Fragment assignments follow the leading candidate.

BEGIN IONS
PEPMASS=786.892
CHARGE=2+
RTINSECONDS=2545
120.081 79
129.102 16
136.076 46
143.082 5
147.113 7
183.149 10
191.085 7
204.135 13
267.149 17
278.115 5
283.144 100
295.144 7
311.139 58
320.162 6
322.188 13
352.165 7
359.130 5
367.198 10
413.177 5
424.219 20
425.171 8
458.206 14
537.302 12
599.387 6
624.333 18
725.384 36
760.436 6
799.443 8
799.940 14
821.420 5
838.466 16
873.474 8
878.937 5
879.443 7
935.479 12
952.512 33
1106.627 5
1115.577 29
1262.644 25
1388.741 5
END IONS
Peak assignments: 120.081: immonium F, 129.102: y1-H2O, 136.076: immonium Y, 147.113: y1, 204.135: y2, 278.115: internal YN, 283.144: a2, 311.139: b2, 367.198: y3, 424.219: y4, 458.206: b3, 537.302: y5, 624.333: y6, 725.384: y7, 838.466: y8, 935.479: y9-NH3, 952.512: y9, 1115.577: y10, 1262.644: y11
Candidate peptides:
1) FYFYNITSLGYGK (prob. 99%)
Calculated monoisotopic mass: 1571.7660 Da
Explained intensity: 78%
Backbone bonds with an ion: 11 of 12
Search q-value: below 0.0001
Organism: Cellulophaga lytica
Measured neutral mass: 1571.769 Da
Order not shown by the fragments: F1-Y2

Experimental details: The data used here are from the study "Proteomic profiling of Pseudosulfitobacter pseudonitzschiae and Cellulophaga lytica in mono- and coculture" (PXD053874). The study covers Cellulophaga lytica and Pseudosulfitobacter pseudonitzschiae. Recorded for this sample: material: cells from agar colonies; medium: RMAR agar (1.2% agar). enzyme=trypsin. MS2 spectra: HCD, acquired on Orbitrap Exploris 480.